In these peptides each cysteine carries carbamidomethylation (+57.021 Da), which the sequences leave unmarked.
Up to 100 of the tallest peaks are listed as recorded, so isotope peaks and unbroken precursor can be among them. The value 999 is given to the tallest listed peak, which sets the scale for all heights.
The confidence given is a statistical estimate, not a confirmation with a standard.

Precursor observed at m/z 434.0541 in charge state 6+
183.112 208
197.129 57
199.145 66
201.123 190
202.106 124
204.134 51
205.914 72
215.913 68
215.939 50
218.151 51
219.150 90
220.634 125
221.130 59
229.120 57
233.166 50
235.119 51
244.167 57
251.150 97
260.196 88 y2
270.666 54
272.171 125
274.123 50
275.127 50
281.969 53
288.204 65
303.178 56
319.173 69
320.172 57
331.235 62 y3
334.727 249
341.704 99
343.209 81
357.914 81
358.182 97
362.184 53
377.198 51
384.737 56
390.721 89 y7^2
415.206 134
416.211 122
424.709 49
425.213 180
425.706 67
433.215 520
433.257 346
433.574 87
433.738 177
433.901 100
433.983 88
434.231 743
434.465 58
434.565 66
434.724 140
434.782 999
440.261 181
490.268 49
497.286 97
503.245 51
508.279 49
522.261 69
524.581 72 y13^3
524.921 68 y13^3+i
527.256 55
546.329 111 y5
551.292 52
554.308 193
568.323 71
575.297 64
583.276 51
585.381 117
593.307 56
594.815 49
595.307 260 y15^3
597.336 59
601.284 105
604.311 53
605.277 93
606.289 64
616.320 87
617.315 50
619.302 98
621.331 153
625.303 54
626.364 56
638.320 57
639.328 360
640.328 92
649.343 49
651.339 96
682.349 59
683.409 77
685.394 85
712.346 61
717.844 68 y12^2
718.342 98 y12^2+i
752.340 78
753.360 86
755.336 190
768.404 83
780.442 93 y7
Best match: TSNRPLM[+15.9949]VIHHLDECPHSQALK
Probability correct: 0.90
Monoisotopic mass: 2598.2795 Da
Mass error: +0.5 ppm
Intensity explained: 9%
Bonds covered: 7 of 21
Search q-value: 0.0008
Source protein: Anterior gradient protein 2 homolog (Agr2, O88312)
Taxon: Mus musculus
Order not shown by the fragments: T1-M7, V8-I9, H11-C15, P16-H17, S18-Q19, L21-K22

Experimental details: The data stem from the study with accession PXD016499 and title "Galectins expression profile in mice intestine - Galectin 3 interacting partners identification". Biological source: Mus musculus. Sample details: strain: C57BL/6; material: jejunum enterocytes. Enzyme used for proteolysis: trypsin. Dissociation method: HCD.